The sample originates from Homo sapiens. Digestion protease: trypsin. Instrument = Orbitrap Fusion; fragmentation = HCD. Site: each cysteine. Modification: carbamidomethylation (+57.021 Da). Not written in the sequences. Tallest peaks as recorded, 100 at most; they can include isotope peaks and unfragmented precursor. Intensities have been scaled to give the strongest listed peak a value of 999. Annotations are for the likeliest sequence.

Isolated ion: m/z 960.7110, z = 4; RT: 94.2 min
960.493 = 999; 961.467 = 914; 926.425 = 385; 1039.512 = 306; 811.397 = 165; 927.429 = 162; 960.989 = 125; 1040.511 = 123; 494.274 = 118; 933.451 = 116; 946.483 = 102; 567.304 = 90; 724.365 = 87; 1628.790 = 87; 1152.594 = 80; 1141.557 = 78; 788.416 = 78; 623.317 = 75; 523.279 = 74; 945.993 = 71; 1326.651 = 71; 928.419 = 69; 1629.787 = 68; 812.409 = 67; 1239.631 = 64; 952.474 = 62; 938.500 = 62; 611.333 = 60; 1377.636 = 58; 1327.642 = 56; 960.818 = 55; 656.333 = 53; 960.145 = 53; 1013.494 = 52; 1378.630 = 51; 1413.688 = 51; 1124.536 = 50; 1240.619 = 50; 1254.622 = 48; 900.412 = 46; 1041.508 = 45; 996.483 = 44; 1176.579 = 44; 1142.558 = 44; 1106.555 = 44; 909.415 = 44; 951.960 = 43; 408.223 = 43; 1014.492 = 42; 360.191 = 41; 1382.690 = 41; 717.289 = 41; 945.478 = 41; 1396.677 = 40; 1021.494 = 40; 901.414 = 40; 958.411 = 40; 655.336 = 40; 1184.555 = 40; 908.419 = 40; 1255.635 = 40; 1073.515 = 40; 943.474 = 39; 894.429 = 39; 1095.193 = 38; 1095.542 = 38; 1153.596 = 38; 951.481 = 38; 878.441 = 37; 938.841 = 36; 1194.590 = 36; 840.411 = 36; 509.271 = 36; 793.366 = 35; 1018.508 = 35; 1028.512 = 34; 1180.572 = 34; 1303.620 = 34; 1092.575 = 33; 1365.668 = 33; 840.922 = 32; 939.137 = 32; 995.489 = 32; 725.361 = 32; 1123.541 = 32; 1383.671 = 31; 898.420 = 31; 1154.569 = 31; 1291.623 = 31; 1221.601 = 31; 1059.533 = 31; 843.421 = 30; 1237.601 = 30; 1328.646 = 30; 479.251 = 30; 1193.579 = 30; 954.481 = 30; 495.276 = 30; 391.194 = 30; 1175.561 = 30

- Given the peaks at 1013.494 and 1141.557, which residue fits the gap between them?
  Gap: 128.063 | Match: glutamine (Q) | Residue mass: 128.059

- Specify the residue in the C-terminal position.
  Lysine (K).

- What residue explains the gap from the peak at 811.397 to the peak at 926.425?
  The spacing comes out at 115.028. That corresponds to aspartate (D), residue mass 115.027.

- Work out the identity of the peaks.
  408.22 -> y3, 509.27 -> y4, 623.32 -> y5, 724.37 -> y6, 811.40 -> y7, 926.43 -> y8, 1039.51 -> y9, 1152.59 -> y10, 1239.63 -> y11, 1326.65 -> y12, 1413.69 -> y13, 1628.79 -> y16, 900.41 -> b8, 1013.49 -> b9, 1141.56 -> b10, 1254.62 -> b11, 1382.69 -> b13, 391.19 -> y3-NH3, 908.42 -> y8-H2O, 1021.49 -> y9-H2O, 1221.60 -> y11-H2O, 1396.68 -> y13-NH3, 360.19 -> b3-H2O, 995.49 -> b9-H2O, 996.48 -> b9-NH3, 1123.54 -> b10-H2O, 1124.54 -> b10-NH3, 1237.60 -> b11-NH3, 1365.67 -> b13-NH3, 901.41 -> b8 iso1, 909.42 -> y8-H2O iso1, 927.43 -> y8 iso1, 1014.49 -> b9 iso1, 1040.51 -> y9 iso1, 1041.51 -> y9 iso2, 1142.56 -> b10 iso1, 1153.60 -> y10 iso1, 1255.64 -> b11 iso1, 1629.79 -> y16 iso1

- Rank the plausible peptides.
  YTIYNSTGIQIGAYNYM[Oxidation]EIGGTSSSLLDSTNTNFK
Assignment confidence: 0.99

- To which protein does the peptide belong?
  Receptor-interacting serine/threonine-protein kinase 1 (RIPK1, Q13546), residues 531 to 565.

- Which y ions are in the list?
  y3, y4, y5, y6, y7, y8, y9, y10, y11, y12, y13 and y16.

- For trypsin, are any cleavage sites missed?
  It has none.